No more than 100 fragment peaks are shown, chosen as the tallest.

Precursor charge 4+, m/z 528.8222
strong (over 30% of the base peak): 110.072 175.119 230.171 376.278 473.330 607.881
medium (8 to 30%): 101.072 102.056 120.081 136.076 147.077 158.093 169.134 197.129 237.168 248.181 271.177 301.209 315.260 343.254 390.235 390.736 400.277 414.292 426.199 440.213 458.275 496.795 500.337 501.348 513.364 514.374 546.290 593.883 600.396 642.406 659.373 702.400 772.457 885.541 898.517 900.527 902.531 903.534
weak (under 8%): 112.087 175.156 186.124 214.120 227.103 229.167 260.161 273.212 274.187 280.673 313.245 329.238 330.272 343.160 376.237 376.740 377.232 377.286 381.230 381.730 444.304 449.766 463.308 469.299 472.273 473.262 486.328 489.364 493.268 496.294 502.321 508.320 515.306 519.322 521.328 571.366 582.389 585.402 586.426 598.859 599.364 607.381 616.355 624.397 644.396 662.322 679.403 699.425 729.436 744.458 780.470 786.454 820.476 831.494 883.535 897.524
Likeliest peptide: (tmt)-GLLSEQK(tmt)PVGGDPK(tmt) [0.99]
PTMs: a TMT 6/10/11-plex tag on the N-terminus, a TMT 6/10/11-plex tag on K7 and a TMT 6/10/11-plex tag on K14; Chemical formula: C86[13C]12H165N20[15N]3O27; Calculated mass: 2111.2559 Da; Error: +1.8 ppm; Neutral mass: 2111.260 Da
Peak labels: 101.072: Imm-Q; 102.056: Imm-E; 214.120: internal VGG; 230.171: tag ion; 237.168: y2^2+; 376.278: y1; 400.277: b2; 426.199: internal PVGGD; 449.766: y7^2+; 473.330: y2; 513.364: b3; 582.389: b4-H2O; 599.364: b7-NH3^2+; 600.396: b4; 607.881: b7^2+; 702.400: y5; 729.436: b5; 820.476: b12^2+; 898.517: y7

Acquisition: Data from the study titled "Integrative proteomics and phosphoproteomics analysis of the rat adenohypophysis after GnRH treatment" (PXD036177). This sample is of Rattus norvegicus origin. The sample: material: adenohypophysis; multiplexed conditions: negative control and GnRH (gonadorelin) treated. Enzyme: trypsin. Instrument: Q Exactive HF, HCD.